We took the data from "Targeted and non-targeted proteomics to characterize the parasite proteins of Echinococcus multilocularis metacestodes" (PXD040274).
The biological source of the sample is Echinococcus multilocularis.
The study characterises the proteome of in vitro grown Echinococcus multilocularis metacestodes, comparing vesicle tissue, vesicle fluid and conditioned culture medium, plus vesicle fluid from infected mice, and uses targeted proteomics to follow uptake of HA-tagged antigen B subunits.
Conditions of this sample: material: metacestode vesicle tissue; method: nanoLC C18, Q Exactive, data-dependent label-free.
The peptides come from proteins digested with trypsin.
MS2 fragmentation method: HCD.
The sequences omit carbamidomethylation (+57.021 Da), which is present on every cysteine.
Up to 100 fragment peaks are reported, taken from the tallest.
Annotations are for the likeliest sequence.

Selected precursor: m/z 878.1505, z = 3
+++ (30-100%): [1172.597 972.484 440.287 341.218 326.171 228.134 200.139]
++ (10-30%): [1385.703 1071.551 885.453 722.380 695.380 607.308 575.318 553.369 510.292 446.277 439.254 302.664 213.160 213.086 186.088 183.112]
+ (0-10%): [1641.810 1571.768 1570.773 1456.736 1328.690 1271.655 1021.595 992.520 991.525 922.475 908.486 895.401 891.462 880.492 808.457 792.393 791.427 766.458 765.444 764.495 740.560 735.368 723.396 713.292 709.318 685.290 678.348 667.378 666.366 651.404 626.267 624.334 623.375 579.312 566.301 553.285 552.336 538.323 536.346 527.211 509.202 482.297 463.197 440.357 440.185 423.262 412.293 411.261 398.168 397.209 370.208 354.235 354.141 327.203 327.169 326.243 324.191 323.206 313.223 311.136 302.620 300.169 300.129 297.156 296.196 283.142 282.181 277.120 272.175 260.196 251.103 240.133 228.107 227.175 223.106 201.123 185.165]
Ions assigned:
260.196,y(2) +LK
446.277,y(3) +W
575.318,y(4) +E
722.380,y(5) +F
885.453,y(6) +Y
972.484,y(7) +S
1071.551,y(8) +V
1172.597,y(9) +T
1271.655,y(10) +V
1328.690,y(11) +G
1385.703,y(12) +G
1456.736,y(13) +A
1570.773,y(14) +N
1641.810,y(15) +A
228.134,b(2) +NI
341.218,b(3) +L
440.287,b(4) +V
553.369,b(5) +I
765.444,b(7) +PD
323.206,b(3)-H2O
324.191,b(3)-NH3
423.262,b(4)-NH3
536.346,b(5)-NH3
200.139,a(2)
313.223,a(3)
412.293,a(4)
183.112,internal VT-H2O
185.165,internal LV-CO
186.088,internal AN
201.123,internal VT
213.086,internal PD
213.160,internal LV
223.106,internal SY-CO
227.175,internal IL
251.103,internal SY
272.175,internal WL-CO
277.120,internal FE
300.129,internal NAGG
300.169,internal WL
326.171,internal IPD
326.243,internal ILV
370.208,internal LANA
398.168,internal SYF
439.254,internal IPDL
463.197,internal FEW
510.292,internal PDLLA
527.211,internal SYFE
624.334,internal PDLLAN
1571.768,y(14) 13C
Likeliest peptide: NILVIPDLLANAGGVTVSYFEWLK
Estimated confidence: very strong, 99%
Molecular formula: C125H194N28O34
Calculated monoisotopic mass: 2631.4312 Da
Matched intensity: 79%
Bonds covered: 19 of 23
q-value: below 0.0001
Organism: Echinococcus multilocularis
Precursor neutral mass: 2631.430 Da
Order not fixed by the main ion series: N1-I2, P6-D7, L23-K24